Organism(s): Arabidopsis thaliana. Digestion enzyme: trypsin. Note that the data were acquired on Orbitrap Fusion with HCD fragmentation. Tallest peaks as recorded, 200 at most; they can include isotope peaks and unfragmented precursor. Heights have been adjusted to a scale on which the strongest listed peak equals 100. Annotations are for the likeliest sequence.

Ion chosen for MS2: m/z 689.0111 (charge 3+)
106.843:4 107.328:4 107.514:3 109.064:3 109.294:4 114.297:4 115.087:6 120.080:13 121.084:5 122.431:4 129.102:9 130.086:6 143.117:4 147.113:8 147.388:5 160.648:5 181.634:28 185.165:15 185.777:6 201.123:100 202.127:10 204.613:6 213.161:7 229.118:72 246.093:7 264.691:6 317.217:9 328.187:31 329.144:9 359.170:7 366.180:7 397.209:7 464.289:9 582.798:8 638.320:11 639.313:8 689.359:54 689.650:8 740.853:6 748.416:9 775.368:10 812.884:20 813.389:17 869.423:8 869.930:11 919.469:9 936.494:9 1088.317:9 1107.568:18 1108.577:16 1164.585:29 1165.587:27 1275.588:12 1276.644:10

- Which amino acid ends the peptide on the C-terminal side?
  K, lysine.

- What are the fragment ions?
  147.113: y1 +K
317.217: y3 +GL
464.289: y4 +F
748.416: y6 +HF
1107.568: y9 +PFD
1164.585: y10 +G
582.798: y10(2+)
740.853: y13(2+) +GMQ
812.884: y15(2+) +GS
869.423: y16(2+) +I
229.118: b2 +DI
328.187: b3 +V
129.102: y1-H2O
130.086: y1-NH3
638.320: y11-NH3(2+)
775.368: y14-H2O(2+)
201.123: a2
185.165: IV-CO internal
213.161: IV internal
120.080: imm F
202.127: a2 iso1
813.389: y15(2+) iso1
869.930: y16(2+) iso1
1108.577: y9 iso1
1165.587: y10 iso1

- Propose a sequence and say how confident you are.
  DIVIGSGMQGPFDHFFGLK
Assignment confidence: 99%
Lower-ranked matches: none found

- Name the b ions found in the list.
  b2 and b3.

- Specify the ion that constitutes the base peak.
  m/z 201.123 = a2; the first 2 residues (DI), charge 1+, minus CO.

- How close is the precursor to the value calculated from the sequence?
  Computed m/z 689.0119, giving -1.2 ppm error.

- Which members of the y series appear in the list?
  y1, y3, y4, y6, y9, y10, y13, y15 and y16.